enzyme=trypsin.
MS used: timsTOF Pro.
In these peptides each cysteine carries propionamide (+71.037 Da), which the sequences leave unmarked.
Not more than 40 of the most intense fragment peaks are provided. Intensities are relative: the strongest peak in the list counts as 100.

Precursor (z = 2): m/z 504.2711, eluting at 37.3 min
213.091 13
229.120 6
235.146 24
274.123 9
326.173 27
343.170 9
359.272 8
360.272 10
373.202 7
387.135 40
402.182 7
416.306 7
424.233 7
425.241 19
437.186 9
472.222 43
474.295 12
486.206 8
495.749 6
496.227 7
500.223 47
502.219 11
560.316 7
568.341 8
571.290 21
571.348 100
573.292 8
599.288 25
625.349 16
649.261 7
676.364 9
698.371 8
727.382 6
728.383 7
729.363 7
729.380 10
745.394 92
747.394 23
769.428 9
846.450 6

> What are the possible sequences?
YVCPDLVK
Reliability: 95%
Also possible: none found

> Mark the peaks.
| m/z | ion |
|---|---|
| 359.272 | y3 |
| 474.295 | y4 |
| 571.348 | y5 |
| 745.394 | y6 |
| 373.202 | y6++ |
| 437.186 | b3 |
| 649.261 | b5 |
| 727.382 | y6-H2O |
| 235.146 | a2 |
| 495.749 | p-NH3++ |
| 326.173 | PDL internal |
| 387.135 | CPD internal |
| 425.241 | PDLV internal |
| 486.206 | VCPD internal |
| 500.223 | CPDL internal |

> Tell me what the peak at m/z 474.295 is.
For m/z 474.295, the assignment is y4: the last 4 residues (DLVK), charge 1+.

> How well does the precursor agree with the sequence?
Error +11.8 ppm vs. calculated m/z 504.2652.